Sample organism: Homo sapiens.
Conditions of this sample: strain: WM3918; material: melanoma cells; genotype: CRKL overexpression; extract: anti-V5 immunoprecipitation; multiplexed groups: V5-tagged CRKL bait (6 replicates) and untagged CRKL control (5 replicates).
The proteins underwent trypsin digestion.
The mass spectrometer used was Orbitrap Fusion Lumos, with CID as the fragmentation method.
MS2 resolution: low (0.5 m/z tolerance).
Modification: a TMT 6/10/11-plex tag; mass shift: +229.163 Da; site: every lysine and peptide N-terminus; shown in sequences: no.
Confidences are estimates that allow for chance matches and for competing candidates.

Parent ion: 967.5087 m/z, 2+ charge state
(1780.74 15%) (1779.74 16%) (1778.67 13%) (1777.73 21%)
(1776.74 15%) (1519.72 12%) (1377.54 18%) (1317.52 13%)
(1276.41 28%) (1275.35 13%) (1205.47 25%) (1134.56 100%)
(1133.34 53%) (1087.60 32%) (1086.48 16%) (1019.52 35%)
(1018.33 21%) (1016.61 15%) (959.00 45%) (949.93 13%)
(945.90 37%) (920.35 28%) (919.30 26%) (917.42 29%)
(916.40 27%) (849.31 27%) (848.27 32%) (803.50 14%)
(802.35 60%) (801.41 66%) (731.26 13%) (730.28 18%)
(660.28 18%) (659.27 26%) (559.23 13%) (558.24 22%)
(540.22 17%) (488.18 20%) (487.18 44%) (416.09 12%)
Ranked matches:
- GETTTEAVDAATAE(-18.01)K (probable, 90%)
Mods: dehydration on E14; Calculated mass: 1933.0046 Da; Precursor error: -0.9 ppm; Matched intensity: 39%; Cleavages seen: 9 of 14; Protein: Immunoglobulin G-binding protein G (spg, P06654); Residues: 240-254; Protein's organism: Streptococcus sp.; Neutral mass: 1933.003 Da
Assigned peaks: 416.09 [b2], 487.18 [y2], 488.18 [y2 iso1], 540.22 [y3-H2O], 558.24 [y3], 659.27 [y4], 730.28 [y5], 801.41 [y6], 848.27 [b6], 916.40 [y7], 919.30 [b7], 1018.33 [b8], 1086.48 [y9], 1133.34 [b9], 1275.35 [b11]